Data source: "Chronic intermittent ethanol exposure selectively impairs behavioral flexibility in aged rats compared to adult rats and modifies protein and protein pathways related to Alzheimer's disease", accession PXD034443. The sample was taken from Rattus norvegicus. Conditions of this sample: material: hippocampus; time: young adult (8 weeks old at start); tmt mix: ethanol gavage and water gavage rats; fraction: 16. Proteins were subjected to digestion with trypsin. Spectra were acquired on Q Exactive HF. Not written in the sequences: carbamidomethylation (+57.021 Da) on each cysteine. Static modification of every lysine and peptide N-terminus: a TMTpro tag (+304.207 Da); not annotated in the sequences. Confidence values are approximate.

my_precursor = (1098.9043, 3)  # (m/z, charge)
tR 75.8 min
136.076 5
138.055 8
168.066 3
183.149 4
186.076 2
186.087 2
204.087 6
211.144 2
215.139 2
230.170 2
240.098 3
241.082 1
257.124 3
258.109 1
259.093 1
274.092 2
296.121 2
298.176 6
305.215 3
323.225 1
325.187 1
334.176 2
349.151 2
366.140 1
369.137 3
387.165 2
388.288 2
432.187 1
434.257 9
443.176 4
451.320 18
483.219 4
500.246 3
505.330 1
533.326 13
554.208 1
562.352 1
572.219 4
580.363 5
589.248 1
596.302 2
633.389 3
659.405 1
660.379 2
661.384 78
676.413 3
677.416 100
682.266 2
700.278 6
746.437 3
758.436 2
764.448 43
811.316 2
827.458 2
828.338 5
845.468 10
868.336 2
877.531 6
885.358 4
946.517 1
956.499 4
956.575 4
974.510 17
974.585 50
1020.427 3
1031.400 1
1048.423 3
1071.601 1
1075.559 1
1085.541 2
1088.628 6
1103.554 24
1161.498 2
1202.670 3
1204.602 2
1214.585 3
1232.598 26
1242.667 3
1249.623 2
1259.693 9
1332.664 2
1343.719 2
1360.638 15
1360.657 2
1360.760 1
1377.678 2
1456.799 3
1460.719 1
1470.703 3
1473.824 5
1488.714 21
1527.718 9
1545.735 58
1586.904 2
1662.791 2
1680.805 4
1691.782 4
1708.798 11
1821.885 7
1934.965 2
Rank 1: EVQPSEEEQQGYILTGNNPLSPEK
Probability: 99%
Monoisotopic mass: 3293.6913 Da
Explained intensity: 87%
Bond coverage: 23 of 23
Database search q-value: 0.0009
Precursor neutral mass: 3293.691 Da
Termini: one end was not made by the enzyme
Residues whose order the peaks leave open: none
Fragment annotation:
136.076 imm(Y)
183.149 int(PL-CO)
186.087 int(QG)
211.144 int(PL)
215.139 int(LT)
240.098 int(EQ-H2O)
241.082 int(EE-H2O)
257.124 int(QQ)
258.109 int(EQ)
259.093 int(EE)
298.176 int(PLS)
305.215 cleaved tag
325.187 int(VQP)
334.176 int(GYI)
349.151 int(QGY)
387.165 int(TGNN)
434.257 b(1)
443.176 int(PSEE)
451.320 y(1)
505.330 a(2)
533.326 b(2)
562.352 y(2)-H2O
572.219 int(PSEEE)
580.363 y(2)
633.389 a(3)
659.405 y(3)-H2O
661.384 b(3)
677.416 y(3)
700.278 int(PSEEEQ)
746.437 y(4)-H2O
758.436 b(4)
764.448 y(4)
827.458 b(5)-H2O
845.468 b(5)
877.531 y(5)
946.517 a(6)
956.499 b(6)-H2O
956.575 y(6)-H2O
974.510 b(6)
974.585 y(6)
1071.601 y(7)-NH3
1075.559 a(7)
1085.541 b(7)-H2O
1088.628 y(7)
1103.554 b(7)
1202.670 y(8)
1204.602 a(8)
1214.585 b(8)-H2O
1232.598 b(8)
1242.667 y(9)-NH3
1259.693 y(9)
1332.664 a(9)
1343.719 y(10)-NH3
1360.657 b(9)
1456.799 y(11)-NH3
1460.719 a(10)
1470.703 b(10)-H2O
1473.824 y(11)
1488.714 b(10)
1527.718 b(11)-H2O
1545.735 b(11)
1586.904 y(12)
1680.805 a(12)
1691.782 b(12)-NH3
1708.798 b(12)
1821.885 b(13)
1934.965 b(14)